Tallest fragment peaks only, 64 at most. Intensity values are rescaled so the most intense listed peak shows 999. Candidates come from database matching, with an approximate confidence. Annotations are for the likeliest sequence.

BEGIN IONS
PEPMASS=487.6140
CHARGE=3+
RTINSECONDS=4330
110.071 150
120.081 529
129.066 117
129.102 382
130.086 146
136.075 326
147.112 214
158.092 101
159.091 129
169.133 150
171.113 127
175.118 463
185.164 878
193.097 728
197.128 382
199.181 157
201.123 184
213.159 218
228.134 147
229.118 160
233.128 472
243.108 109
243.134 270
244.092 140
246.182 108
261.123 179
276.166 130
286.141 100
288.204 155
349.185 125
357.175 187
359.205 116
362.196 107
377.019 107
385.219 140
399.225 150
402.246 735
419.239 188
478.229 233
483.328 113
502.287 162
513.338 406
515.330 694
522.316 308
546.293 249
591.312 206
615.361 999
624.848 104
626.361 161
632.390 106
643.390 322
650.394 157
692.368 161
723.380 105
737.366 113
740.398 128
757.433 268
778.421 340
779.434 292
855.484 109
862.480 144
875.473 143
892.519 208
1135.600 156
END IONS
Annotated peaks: 402.246 -> y3 | 193.097 -> a1 | 515.330 -> y4 | 175.118 -> y1 | 136.075 -> imm. Y | 643.390 -> y5 | 757.433 -> y6 | 478.229 -> b3 | 591.312 -> b4 | 626.361 -> y5-NH3 | 288.204 -> y2 | 385.219 -> y3-NH3 | 740.398 -> y6-NH3 | 349.185 -> b2 | 158.092 -> y1-NH3
Likeliest peptide: (cam)-YKELINQLNIR
Estimated confidence: 75%
Runners-up: something unlisted - 25%
Precursor neutral mass: 1459.820 Da

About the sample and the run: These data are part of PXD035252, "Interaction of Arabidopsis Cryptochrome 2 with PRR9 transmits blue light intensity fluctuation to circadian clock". The sample under study is from Arabidopsis thaliana. Recorded for this sample: genotype: PRR9:PRR9-GFP transgenic; material: seedlings; treatment: blue light 40 µmol m-2 s-1; time: 5 h blue light from ZT0 (ZT5); medium: MS medium with 3% sucrose; extract: GFP-Trap immunoprecipitation of PRR9-GFP, on-bead trypsin digest. Enzyme used for proteolysis: trypsin. Spectra from Orbitrap Fusion Lumos, fragmentation method HCD.